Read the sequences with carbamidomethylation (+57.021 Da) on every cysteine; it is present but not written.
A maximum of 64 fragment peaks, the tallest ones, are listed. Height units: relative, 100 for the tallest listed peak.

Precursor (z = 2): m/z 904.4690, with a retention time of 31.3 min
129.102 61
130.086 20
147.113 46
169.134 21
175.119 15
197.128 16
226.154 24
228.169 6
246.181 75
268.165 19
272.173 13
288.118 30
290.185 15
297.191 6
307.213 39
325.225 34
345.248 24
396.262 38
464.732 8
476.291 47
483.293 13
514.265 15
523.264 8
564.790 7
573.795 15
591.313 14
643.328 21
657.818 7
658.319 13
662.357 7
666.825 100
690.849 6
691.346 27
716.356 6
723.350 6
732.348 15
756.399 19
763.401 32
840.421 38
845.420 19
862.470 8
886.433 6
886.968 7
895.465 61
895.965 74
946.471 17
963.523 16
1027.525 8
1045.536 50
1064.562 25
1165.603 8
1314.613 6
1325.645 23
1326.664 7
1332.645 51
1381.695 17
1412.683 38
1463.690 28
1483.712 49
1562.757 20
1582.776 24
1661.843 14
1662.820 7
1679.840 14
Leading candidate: KPVASCTTTVTADMVVK
Estimated confidence: confident, 99%
Competing matches: none
Elemental formula: C76H134N20O26S2
Organism: Frankia alni
Order not shown by the fragments: none
Explained peaks:
129.102 61 y_1-H2O
130.086 20 y_1-NH3
147.113 46 y_1
169.134 21 internal PV-CO
175.119 15 none
197.128 16 internal PV
226.154 24 b_2
228.169 6 y_2-H2O
246.181 75 y_2
268.165 19 internal PVA
272.173 13 none
288.118 30 internal TAD
290.185 15 none
297.191 6 none
307.213 39 b_3-H2O
325.225 34 b_3
345.248 24 y_3
396.262 38 b_4
464.732 8 b_9-H2O²⁺
476.291 47 y_4
483.293 13 b_5
514.265 15 b_10-H2O²⁺
523.264 8 b_10²⁺
564.790 7 b_11-H2O²⁺
573.795 15 b_11²⁺
591.313 14 y_5
643.328 21 b_6
657.818 7 b_13-H2O²⁺
658.319 13 b_13-NH3²⁺
662.357 7 y_6
666.825 100 b_13²⁺
690.849 6 none
691.346 27 none
716.356 6 none
723.350 6 b_14-H2O²⁺
732.348 15 b_14²⁺
756.399 19 none
763.401 32 y_7
840.421 38 y_16²⁺
845.420 19 b_8
862.470 8 y_8
886.433 6 none
886.968 7 none
895.465 61 precursor-H2O²⁺
895.965 74 precursor-NH3²⁺
946.471 17 b_9
963.523 16 y_9
1027.525 8 b_10-H2O
1045.536 50 b_10
1064.562 25 y_10
1165.603 8 y_11
1314.613 6 none
1325.645 23 y_12
1326.664 7 none
1332.645 51 b_13
1381.695 17 none
1412.683 38 y_13
1463.690 28 b_14
1483.712 49 y_14
1562.757 20 b_15
1582.776 24 y_15
1661.843 14 b_16
1662.820 7 y_16-NH3
1679.840 14 y_16

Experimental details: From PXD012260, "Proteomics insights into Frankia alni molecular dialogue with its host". Sample origin: Frankia alni ACN14a. Conditions of this sample: strain: ACN14a. Digestion protease: trypsin. Acquired on Q Exactive.